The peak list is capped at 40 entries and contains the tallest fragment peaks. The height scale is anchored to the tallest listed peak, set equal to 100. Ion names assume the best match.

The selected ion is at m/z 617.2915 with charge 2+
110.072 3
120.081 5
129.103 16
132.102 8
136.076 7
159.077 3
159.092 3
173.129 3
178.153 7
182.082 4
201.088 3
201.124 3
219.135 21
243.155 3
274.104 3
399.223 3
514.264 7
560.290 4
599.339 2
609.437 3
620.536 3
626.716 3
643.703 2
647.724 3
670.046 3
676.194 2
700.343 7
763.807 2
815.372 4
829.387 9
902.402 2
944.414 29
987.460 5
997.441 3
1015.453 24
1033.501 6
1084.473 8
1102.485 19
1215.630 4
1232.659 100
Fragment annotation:
ion	m/z
b8	944.414
b9	1015.453
y2	219.135
b10	1102.485
b7	829.387
b10-H2O	1084.473
y1	132.102
b5	514.264
b6	700.343
y9	1033.501
a9	987.460
b2	201.088
y2-H2O	201.124
imm. W	159.092
b9-H2O	997.441
int(DAS)	274.104
int(AS)	159.077
Best hit: AEKGQWEDASL
Conf.: very strong
Modifications: none
Formula: C53H80N14O20
Monoisotopic mass: 1232.5673 Da
Intensity explained: 46%
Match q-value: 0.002
Species: Homo sapiens

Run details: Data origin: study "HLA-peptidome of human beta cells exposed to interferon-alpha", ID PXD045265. Sample organism: Homo sapiens. Recorded for this sample: strain: ECN90 beta-cell line; material: pancreatic beta cells; treatment: interferon-alpha; fraction: even HPLC fractions pool. Proteolytic digestion was not part of the sample preparation. These spectra were measured on Q Exactive HF.